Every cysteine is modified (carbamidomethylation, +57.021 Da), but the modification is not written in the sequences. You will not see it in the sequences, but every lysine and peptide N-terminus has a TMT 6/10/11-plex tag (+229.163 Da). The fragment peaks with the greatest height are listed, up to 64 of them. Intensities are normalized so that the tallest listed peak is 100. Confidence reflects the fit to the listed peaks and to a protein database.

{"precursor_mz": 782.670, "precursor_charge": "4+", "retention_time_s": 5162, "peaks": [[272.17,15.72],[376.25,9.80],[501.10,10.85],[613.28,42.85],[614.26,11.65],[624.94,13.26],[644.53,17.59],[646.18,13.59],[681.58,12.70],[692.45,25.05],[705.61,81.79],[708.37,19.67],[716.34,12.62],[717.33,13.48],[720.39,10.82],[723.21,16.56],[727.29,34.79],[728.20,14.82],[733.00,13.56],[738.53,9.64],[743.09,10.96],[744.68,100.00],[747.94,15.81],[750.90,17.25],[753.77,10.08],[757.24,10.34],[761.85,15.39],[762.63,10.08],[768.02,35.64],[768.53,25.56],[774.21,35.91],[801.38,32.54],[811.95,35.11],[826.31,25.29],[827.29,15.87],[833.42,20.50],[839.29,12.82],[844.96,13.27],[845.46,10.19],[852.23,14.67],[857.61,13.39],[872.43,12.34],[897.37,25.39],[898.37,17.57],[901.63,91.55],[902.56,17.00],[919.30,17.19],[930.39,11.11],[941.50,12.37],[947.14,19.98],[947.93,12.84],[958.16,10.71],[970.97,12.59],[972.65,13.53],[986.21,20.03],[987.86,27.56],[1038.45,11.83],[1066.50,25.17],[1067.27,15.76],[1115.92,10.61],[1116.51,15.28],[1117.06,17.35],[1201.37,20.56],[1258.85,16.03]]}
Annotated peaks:
y2	272.17
y5	613.28
y6	727.29
y7	826.31
y8	897.37
b9²⁺	624.94
b13²⁺	844.96
b14²⁺	901.63
b15²⁺	930.39
b16²⁺	987.86
b17²⁺	1038.45
b18²⁺	1066.50
b19²⁺	1116.51
b21²⁺	1201.37
y15-H2O²⁺	768.02
b5-H2O	801.38
b6-H2O	872.43
b4 or y14²⁺	720.39
y5 isotope	614.26
y6 isotope	728.20
y8 isotope	898.37
Rank 1: DYLVVATTRPETLLGDTGVAVNPEDPR
Posterior probability: 0.99
Mods: only the fixed ones | Calculated monoisotopic mass: 3126.6400 Da | Share of listed intensity explained: 38% | Cleavages seen: 12 of 26 | Source protein: Valine--tRNA ligase (valS, Q8XCB3) | Order not fixed by the main ion series: D1-R9, P10-L13, P23-D25, P26-R27

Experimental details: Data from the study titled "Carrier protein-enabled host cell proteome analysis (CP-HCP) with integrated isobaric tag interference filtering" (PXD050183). The material is from Escherichia coli. The study tests how a high-abundance recombinant protein (BSA) interferes with quantification of E. coli host cell proteins in TMT-multiplexed carrier-proteome experiments. It compares MS2 and MS3 (SPS with real-time search) acquisition methods and introduces an interference detection channel to flag co-isolation and co-fragmentation. Experimental condition: strain: DH5-alpha; material: cell lysate digest; medium: LB broth. Proteins were digested with trypsin. Acquisition details: instrument Orbitrap Fusion, fragmentation CID. Fragment m/z values are accurate only to about 0.5.